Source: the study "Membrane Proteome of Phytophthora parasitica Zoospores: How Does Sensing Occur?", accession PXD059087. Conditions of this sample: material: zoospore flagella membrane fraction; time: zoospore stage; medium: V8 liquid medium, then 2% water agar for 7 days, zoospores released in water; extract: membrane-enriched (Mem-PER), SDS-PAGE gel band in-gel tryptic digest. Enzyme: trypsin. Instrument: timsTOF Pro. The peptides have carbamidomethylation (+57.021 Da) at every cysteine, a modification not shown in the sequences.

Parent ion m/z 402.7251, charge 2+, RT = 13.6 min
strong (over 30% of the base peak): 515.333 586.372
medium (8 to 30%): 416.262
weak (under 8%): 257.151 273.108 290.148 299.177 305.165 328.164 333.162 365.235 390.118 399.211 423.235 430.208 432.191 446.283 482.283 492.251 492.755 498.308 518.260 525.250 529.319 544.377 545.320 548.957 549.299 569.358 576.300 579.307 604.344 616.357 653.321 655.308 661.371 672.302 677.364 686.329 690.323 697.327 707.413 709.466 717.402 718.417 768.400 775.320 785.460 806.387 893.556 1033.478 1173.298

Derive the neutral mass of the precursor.
It comes to 803.436 Da, via (m/z − 1.00728) × 2.

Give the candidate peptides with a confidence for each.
{"SMAVQLR": 0.98}

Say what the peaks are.
416.262 y(3), 498.308 y(4)-NH3, 515.333 y(4), 586.372 y(5), 717.402 y(6)